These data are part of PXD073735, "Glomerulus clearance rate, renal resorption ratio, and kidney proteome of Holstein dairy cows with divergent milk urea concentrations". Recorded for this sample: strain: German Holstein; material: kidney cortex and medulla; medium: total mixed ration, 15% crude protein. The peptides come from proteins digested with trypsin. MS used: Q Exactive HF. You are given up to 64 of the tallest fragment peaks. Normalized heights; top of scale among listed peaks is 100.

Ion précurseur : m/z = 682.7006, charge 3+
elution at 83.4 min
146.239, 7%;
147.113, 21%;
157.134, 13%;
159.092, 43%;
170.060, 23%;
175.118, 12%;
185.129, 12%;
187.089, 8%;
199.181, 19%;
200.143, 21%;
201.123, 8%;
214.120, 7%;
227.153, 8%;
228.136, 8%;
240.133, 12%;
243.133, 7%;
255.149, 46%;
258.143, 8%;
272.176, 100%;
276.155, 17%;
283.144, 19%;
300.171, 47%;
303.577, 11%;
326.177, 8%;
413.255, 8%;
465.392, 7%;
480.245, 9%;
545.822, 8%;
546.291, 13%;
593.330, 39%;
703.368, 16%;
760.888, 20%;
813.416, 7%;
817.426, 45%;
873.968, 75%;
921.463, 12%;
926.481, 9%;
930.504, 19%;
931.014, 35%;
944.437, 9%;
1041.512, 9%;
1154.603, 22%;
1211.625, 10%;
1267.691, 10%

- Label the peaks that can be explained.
  147.113 y1, 159.092 imm. W, 258.143 y2-H2O, 272.176 a2, 276.155 y2, 300.171 b2, 413.255 b3, 480.245 y4, 545.822 y9^2, 593.330 y5, 703.368 y12^2, 760.888 y13^2, 817.426 y14^2, 873.968 y15^2, 930.504 y16^2

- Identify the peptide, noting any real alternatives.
  WLILDEADRILDLGFEK, 99%

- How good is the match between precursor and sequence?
  By calculation the m/z is 682.7017, which means an error of -1.6 ppm.